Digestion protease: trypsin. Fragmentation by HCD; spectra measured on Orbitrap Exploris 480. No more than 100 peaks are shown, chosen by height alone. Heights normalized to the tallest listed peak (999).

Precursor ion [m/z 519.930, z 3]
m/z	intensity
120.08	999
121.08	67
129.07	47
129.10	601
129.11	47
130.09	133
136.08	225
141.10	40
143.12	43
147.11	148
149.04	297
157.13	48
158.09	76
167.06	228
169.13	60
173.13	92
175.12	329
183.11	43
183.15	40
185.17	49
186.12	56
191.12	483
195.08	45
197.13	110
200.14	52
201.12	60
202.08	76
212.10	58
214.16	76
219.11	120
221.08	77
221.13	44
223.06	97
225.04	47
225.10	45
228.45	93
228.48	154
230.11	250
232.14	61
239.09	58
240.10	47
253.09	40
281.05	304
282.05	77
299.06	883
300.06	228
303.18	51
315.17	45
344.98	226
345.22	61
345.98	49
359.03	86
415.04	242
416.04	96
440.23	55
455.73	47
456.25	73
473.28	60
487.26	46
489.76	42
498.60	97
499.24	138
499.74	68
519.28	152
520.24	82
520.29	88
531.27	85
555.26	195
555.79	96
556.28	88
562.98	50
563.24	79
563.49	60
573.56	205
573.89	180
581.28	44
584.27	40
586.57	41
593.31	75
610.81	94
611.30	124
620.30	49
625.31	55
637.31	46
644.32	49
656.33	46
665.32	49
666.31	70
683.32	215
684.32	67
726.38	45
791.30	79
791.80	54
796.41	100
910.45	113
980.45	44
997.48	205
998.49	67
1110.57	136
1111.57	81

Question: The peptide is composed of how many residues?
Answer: Length: 13 residues.

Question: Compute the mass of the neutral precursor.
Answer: 1556.768 Da, found by subtracting 1.00728 from the m/z and multiplying the difference by 3.

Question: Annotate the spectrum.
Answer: y1 at 175.12, y2 at 303.18, y3 at 440.23, y4 at 555.26, y5 at 683.32, y6 at 796.41, y7 at 910.45, y7^2 at 455.73, y8 at 997.48, y8^2 at 499.24, y9 at 1110.57, y9^2 at 555.79, b2 at 219.11, y1-NH3 at 158.09, y8-NH3 at 980.45, y10-H2O^2 at 610.81, y10-NH3^2 at 611.30, a2 at 191.12, int LSN at 315.17, F immonium at 120.08, R immonium at 129.11, F immonium 13C at 121.08, y8^2 13C at 499.74, y5 13C at 684.32, y8 13C at 998.49, y9 13C at 1111.57

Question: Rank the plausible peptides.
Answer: AFTQLSNLQS[Formyl]HQR
Certainty: 90%

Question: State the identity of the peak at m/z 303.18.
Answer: m/z 303.18 is labelled y2, which refers to the last 2 residues (QR), charge 1+.

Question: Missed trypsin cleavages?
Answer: Zero.

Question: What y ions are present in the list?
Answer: y1, y2, y3, y4, y5, y6, y7, y8 and y9.

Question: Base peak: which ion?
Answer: Assignment for m/z 120.08: F immonium, i.e. the immonium ion of phenylalanine.